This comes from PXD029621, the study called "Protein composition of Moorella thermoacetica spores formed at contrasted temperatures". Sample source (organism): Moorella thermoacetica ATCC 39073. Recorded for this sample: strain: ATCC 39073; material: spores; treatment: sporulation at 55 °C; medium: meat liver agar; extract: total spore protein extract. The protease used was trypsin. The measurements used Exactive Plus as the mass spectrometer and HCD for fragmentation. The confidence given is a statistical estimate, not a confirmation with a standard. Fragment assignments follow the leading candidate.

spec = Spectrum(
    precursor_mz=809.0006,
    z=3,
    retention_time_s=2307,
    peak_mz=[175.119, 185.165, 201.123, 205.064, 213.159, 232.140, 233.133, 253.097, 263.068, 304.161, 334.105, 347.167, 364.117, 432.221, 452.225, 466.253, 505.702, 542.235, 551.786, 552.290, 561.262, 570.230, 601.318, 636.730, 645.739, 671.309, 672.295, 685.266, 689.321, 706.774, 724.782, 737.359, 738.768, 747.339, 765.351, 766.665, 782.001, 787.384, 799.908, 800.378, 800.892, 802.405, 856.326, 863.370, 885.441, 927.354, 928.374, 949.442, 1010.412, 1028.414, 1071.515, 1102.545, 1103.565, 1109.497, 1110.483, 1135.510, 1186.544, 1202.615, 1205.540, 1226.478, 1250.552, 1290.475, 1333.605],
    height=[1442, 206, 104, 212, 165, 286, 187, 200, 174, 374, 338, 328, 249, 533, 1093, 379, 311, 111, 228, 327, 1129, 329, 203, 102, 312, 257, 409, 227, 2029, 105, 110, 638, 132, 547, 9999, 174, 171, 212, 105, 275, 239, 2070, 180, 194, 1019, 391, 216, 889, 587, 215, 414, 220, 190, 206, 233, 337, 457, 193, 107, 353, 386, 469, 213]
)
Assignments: y(6) 802.405, y(5) 689.321, y(1) 175.119, y(4) 561.262, y(3) 432.221, y(5)-17 672.295, b(9) 927.354, y(2) 304.161, b(3) 334.105, b(5) 570.230, b(10)-18^2 505.702, y(5)-18 671.309, b(6) 685.266, y(15)^2 928.374, b(10) 1028.414, b(2) 205.064, b(8) 856.326, a(5) 542.235
Candidates, best first:
1. M[+15.9949]GEVHDGNATM[+31.9898]DWMIQEQER (45%)
2. M[+15.9949]GEVHDGNATMDW[+31.9898]MIQEQER (35%)
3. M[+15.9949]GEVHDGNATMDWM[+31.9898]IQEQER (10%)
These differ only in where the modification sits.
Protein's organism: Moorella thermoacetica
Neutral mass: 2423.980 Da